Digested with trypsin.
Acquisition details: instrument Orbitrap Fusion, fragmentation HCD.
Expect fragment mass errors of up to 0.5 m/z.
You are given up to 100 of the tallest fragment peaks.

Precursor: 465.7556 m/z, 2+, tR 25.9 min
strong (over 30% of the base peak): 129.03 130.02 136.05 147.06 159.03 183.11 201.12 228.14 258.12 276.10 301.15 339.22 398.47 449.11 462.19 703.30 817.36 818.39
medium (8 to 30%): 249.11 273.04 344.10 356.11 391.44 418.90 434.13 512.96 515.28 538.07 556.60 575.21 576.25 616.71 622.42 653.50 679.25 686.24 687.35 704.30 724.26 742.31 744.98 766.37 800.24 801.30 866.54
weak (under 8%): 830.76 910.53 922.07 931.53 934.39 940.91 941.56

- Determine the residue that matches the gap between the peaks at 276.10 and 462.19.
  Measured gap 186.09 versus residue mass 186.08: a match to tryptophan (W).

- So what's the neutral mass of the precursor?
  929.497 Da [(m/z − 1.00728) × 2].

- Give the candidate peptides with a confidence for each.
  LNQIWEK
Probability: 99%

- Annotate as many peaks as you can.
  129.03 [y1-H2O], 147.06 [y1], 462.19 [y3], 258.12 [y2-H2O], 228.14 [b2], 159.03 [Imm-W], 276.10 [y2], 817.36 [y6], 703.30 [y5], 575.21 [y4], 356.11 [b3], 766.37 [b6-H2O], 704.30 [y5 isotope]

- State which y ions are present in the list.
  y1, y2, y3, y4, y5 and y6.

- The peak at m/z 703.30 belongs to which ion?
  It is y5 at m/z 703.30: the last 5 residues (QIWEK), charge 1+.